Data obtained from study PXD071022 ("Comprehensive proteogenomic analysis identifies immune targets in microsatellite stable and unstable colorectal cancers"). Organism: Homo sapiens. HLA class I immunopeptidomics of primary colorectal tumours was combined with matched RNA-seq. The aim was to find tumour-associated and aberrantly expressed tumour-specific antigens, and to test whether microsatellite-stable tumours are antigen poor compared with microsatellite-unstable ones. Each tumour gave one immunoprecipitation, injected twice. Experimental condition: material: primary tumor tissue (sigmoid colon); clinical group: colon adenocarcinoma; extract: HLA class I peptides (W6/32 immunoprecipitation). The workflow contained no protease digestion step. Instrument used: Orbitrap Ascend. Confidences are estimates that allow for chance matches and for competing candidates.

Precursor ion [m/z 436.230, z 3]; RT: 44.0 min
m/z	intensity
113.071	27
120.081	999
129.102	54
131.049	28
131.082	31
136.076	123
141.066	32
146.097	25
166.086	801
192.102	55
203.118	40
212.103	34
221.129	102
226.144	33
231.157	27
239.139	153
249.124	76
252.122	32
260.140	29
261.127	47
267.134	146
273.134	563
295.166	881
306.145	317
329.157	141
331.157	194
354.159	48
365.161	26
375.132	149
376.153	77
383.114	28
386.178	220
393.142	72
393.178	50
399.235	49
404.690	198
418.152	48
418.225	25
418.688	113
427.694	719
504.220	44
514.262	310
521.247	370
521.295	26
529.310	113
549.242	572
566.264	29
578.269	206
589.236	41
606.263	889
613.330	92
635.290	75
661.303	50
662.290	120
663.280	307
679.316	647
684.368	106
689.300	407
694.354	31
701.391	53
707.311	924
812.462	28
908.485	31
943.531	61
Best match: REIDVAKNQSF (very high, 99%)
Matched intensity: 20%
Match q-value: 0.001
Protein: Structural maintenance of chromosomes protein 5 (SMC5, Q8IY18)
Position in protein: 138-148
Organism: Homo sapiens
Order not shown by the fragments: R1-I3, N8-S10
Fragment annotation: 166.086 y(1), 694.354 y(6), 399.235 b(3), 514.262 b(4), 613.330 b(5), 684.368 b(6), 812.462 b(7), 249.124 b(4)-NH3++, 120.081 imm(F)